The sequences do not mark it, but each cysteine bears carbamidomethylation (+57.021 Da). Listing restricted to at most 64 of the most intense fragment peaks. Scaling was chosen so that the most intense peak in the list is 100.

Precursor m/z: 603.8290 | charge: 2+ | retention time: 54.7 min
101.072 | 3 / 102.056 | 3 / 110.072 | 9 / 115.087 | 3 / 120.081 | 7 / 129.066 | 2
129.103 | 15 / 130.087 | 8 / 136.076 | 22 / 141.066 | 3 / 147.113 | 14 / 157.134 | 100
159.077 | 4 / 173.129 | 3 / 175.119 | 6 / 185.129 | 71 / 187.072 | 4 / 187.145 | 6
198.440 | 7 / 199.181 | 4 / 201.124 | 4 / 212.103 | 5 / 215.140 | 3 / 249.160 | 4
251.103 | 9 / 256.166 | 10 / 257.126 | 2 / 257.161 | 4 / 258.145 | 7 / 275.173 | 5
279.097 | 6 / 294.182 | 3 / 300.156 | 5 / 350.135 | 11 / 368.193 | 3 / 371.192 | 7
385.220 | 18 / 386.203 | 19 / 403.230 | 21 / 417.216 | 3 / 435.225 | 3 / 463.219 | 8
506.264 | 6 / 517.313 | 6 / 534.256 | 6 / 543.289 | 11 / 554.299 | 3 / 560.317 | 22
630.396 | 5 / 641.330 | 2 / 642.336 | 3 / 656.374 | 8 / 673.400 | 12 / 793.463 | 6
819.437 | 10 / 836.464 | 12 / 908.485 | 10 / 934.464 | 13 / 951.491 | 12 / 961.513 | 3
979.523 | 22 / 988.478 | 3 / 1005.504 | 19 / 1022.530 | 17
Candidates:
- ALADYIR[+0.9840]QQK, 55%
- ALADYIRQ[+0.9840]QK, 45%
Too few site-determining ions to place the modification firmly.
From protein: Endoplasmic reticulum resident protein 44 (ERP44, Q9BS26)
Ion assignments, assuming the first: 147.113 = y1, 275.173 = y2, 403.230 = y3, 560.317 = y4, 673.400 = y5, 836.464 = y6, 951.491 = y7, 1022.530 = y8, 185.129 = b2, 256.166 = b3, 371.192 = b4, 534.256 = b5, 129.103 = y1-H2O, 130.087 = y1-NH3, 257.161 = y2-H2O, 258.145 = y2-NH3, 385.220 = y3-H2O, 386.203 = y3-NH3, 543.289 = y4-NH3, 656.374 = y5-NH3, 819.437 = y6-NH3, 934.464 = y7-NH3, 1005.504 = y8-NH3, 157.134 = a2, 506.264 = a5, 159.077 = int. AD-CO, 187.072 = int. AD, 251.103 = int. DY-CO, 257.126 = int. QQ, 279.097 = int. DY, 300.156 = int. LAD, 350.135 = int. ADY, 463.219 = int. LADY, 101.072 = imm Q, 136.076 = imm Y

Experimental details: Taxonomy: Homo sapiens. Recorded for this sample: material: saliva; clinical group: healthy; fraction: 1. The protease used was trypsin. Ion dissociation was performed by HCD.